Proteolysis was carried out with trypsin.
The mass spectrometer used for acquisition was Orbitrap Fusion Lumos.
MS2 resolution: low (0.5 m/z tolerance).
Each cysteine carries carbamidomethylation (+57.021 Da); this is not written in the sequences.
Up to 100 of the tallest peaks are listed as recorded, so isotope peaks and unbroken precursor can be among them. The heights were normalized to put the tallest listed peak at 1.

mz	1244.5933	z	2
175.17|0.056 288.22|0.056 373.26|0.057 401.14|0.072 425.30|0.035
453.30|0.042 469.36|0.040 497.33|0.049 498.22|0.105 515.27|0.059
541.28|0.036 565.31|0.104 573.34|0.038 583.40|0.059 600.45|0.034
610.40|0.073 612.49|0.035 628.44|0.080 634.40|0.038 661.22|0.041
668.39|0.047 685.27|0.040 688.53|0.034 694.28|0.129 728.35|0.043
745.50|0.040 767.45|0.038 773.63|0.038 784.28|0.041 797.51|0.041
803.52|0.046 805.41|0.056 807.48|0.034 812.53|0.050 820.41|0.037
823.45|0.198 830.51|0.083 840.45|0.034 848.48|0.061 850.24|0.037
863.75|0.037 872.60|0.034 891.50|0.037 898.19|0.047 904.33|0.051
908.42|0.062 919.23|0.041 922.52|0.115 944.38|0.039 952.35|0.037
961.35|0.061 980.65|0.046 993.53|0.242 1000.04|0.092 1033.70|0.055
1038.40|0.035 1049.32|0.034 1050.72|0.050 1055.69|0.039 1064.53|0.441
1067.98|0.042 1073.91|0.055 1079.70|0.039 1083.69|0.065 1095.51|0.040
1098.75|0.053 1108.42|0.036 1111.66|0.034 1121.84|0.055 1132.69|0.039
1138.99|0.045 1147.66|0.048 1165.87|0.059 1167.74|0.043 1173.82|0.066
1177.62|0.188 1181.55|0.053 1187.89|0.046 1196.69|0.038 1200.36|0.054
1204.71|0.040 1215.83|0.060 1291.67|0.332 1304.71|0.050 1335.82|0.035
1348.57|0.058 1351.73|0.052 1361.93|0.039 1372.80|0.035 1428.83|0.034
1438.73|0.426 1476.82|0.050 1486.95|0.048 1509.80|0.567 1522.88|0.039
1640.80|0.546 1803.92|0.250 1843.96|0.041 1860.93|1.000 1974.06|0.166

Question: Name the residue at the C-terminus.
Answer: The residue is arginine (R).

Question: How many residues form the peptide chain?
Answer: Residues: 22.

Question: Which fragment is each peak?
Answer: 175.17 y1, 565.31 y4, 694.28 y5, 823.45 y6, 922.52 y7, 993.53 y8, 1064.53 y9, 1177.62 y10, 1291.67 y11, 1438.73 y12, 1509.80 y13, 1640.80 y14, 1803.92 y15, 1860.93 y16, 1974.06 y17, 288.22 b3, 515.27 b5, 628.44 b6, 685.27 b7, 848.48 b8, 805.41 y6-18, 1843.96 y16-17, 497.33 b5-18, 498.22 b5-17, 610.40 b6-18, 668.39 b7-17, 830.51 b8-18, 373.26 a4, 600.45 a6, 820.41 a8

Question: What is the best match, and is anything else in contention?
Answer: TEGINIGYMAFNIAAVEEFQDR (99%)

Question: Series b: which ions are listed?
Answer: b3, b5, b6, b7 and b8.

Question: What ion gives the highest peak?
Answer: The ion at m/z 1860.93 is y16, corresponding to the last 16 residues (GYMAFNIAAVEEFQDR), charge 1+.

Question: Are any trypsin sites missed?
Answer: None.

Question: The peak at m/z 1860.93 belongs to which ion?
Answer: The peak at m/z 1860.93 belongs to y16, i.e. the last 16 residues (GYMAFNIAAVEEFQDR), charge 1+.